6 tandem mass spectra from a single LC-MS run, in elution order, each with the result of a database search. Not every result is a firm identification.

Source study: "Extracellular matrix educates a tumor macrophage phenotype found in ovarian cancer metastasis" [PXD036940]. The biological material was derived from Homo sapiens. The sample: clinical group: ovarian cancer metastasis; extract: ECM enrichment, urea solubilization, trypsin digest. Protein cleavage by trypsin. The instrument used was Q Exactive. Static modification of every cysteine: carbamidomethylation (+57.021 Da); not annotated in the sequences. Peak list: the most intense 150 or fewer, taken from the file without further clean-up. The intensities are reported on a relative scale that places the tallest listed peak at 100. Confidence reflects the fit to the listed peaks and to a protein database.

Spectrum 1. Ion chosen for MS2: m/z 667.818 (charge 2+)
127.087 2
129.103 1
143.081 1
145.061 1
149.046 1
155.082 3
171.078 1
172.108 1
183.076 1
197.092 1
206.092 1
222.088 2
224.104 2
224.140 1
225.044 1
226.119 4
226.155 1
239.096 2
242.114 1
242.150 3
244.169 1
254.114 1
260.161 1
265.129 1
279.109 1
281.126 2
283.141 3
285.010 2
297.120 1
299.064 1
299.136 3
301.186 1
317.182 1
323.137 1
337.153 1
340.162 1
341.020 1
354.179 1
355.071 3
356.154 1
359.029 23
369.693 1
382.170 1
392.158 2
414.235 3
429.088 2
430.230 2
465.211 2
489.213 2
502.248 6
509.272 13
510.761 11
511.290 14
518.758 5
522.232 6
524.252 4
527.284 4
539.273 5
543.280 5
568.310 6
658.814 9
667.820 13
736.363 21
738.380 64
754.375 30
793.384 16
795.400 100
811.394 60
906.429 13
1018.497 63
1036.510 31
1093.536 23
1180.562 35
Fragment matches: 127.087: a2, 129.103: y1-H2O, 143.081: internal-GP[+15.9949]-CO, 145.061: internal-SG, 155.082: b2, 171.078: internal-GP[+15.9949], 224.104: b3-H2O, 226.155: y2-H2O, 242.114: b3, 244.169: y2, 281.126: b4-H2O, 299.136: b4, 301.186: y3, 369.693: y8(2+), 414.235: y4, 511.290: y5, 518.758: y11(2+), 522.232: b6-H2O, 568.310: y6, 658.814: precursor-H2O(2+), 667.820: precursor(2+), 738.380: y8, 795.400: y9, 906.429: y10-NH3, 1036.510: y11, 1093.536: y12, 1180.562: y13
Proposed peptide: GPSGP[+15.9949]QGP[+15.9949]GGPP[+15.9949]GPK
Confidence: tentative
Other candidates: GPSGP[+15.9949]QGP[+15.9949]GGPPGP[+15.9949]K [speculative]
The peaks do not settle the modification site.

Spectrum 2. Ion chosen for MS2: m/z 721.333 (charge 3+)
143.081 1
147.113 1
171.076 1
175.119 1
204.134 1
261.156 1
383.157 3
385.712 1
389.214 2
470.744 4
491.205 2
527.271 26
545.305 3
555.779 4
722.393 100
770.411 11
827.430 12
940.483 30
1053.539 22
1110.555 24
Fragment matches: 143.081: internal-P[+15.9949]G-CO, 147.113: y1, 171.076: internal-P[+15.9949]G, 204.134: y2, 261.156: y3, 383.157: internal-P[+15.9949]GPD, 385.712: y8(2+), 389.214: y4, 470.744: y10(2+), 527.271: y11(2+), 545.305: y6, 555.779: y12(2+), 770.411: y8, 827.430: y9, 940.483: y10, 1053.539: y11, 1110.555: y12
Proposed peptide: GAP[+15.9949]GPDGNNGAQGP[+15.9949]P[+15.9949]GPQGVQGGK
Confidence: speculative

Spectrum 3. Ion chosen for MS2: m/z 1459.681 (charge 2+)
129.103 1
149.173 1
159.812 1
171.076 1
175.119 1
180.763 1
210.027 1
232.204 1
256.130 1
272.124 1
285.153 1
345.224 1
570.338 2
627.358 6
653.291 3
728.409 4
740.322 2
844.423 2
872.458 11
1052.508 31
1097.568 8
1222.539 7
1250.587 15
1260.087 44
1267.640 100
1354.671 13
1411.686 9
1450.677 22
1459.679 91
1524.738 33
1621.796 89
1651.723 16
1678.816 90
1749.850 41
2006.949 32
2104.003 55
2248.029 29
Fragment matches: 171.076: internal-P[+15.9949]G, 175.119: y1, 256.130: b3, 272.124: internal-P[+15.9949]GT, 345.224: y3, 570.338: y5, 627.358: y6, 653.291: b8-H2O, 728.409: y7, 740.322: b9-H2O, 872.458: y9, 1052.508: y23(2+), 1097.568: y11, 1222.539: b15-H2O, 1260.087: y28(2+), 1267.640: y13, 1354.671: y14, 1411.686: y15, 1450.677: precursor-H2O(2+), 1459.679: precursor(2+), 1524.738: y16, 1621.796: y17, 1651.723: b20, 1678.816: y18, 1749.850: y19, 2006.949: y22, 2104.003: y23
Proposed peptide: GPTGSP[+15.9949]GTSGPP[+15.9949]GSAGPP[+15.9949]GSP[+15.9949]GPQGSTGPQGIR
Confidence: tentative

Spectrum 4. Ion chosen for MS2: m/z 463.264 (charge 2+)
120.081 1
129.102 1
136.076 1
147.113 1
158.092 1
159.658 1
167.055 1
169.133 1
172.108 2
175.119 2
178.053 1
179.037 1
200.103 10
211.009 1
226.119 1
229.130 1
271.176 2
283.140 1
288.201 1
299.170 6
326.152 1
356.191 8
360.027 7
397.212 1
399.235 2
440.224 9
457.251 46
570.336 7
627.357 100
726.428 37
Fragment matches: 158.092: y1-NH3, 172.108: a2, 175.119: y1, 200.103: b2, 229.130: y4(2+), 271.176: a3, 283.140: internal-PGQ, 299.170: b3, 356.191: b4, 440.224: y4-NH3, 457.251: y4, 570.336: y5, 627.357: y6, 726.428: y7
Proposed peptide: [+43.0058]-GVVGLPGQR
Confidence: good

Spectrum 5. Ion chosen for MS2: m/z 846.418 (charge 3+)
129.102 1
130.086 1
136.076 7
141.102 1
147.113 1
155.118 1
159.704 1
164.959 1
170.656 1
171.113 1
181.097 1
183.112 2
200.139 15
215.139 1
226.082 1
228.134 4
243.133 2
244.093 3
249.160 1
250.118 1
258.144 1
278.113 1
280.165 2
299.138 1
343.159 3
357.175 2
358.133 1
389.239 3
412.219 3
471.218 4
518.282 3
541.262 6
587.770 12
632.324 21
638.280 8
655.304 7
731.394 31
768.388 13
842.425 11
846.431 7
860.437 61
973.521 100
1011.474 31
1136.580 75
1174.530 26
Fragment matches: 129.102: y1-H2O, 130.086: y1-NH3, 136.076: Imm-Y, 147.113: y1, 200.139: a2, 215.139: internal-LE-CO, 226.082: internal-NE-H2O, 228.134: b2, 243.133: internal-LE, 244.093: internal-NE, 250.118: internal-NY-CO, 258.144: y2-H2O, 278.113: internal-NY, 343.159: internal-VNE, 357.175: internal-ENL, 358.133: internal-NEN, 389.239: y3, 412.219: internal-PTVN, 471.218: internal-NENL, 518.282: y4, 541.262: internal-PTVNE, 632.324: y5, 655.304: internal-PTVNEN, 731.394: y6, 768.388: b7, 842.425: y7-H2O, 860.437: y7, 973.521: y8, 1136.580: y9
Proposed peptide: NIPTVNENLENYYLEVNQ[+0.9840]LEK
Confidence: fair
Other candidates: NIPTVNENLENYYLEVN[+0.9840]QLEK [speculative]
The peaks do not settle the modification site.

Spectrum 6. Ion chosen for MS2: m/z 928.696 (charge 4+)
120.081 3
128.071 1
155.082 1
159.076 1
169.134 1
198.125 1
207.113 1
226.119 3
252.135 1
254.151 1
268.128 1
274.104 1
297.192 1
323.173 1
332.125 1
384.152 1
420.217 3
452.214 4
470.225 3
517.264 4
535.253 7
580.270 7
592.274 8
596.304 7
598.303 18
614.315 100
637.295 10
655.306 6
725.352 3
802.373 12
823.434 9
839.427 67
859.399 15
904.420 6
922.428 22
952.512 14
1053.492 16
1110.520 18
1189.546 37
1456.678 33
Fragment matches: 120.081: Imm-F, 155.082: internal-GP, 159.076: b2, 198.125: internal-PQ-CO, 226.119: internal-PQ, 252.135: internal-PGP, 254.151: internal-GPV, 268.128: internal-GPP[+15.9949], 274.104: b3, 323.173: internal-PQP, 384.152: b5-H2O, 420.217: y7(2+), 517.264: y4, 535.253: internal-PP[+15.9949]GP[+15.9949]PG, 580.270: b7-H2O, 596.304: y5-H2O, 614.315: y5, 637.295: b8-H2O, 655.306: b8, 725.352: y6-NH3, 839.427: y7, 904.420: b11-H2O, 922.428: b11, 952.512: y8, 1189.546: b14, 1456.678: b17
Proposed peptide: TGDAGPVGPP[+15.9949]GP[+15.9949]PGP[+15.9949]PGPPGPPSAGFDFSFLPQPP[+15.9949]QEK
Confidence: speculative
Other candidates: TGDAGPVGP[+15.9949]PGPP[+15.9949]GP[+15.9949]PGPPGPPSAGFDFSFLPQPP[+15.9949]QEK [speculative]; TGDAGPVGP[+15.9949]PGP[+15.9949]PGPP[+15.9949]GPPGPPSAGFDFSFLPQPP[+15.9949]QEK [speculative]
The peaks do not settle the modification site.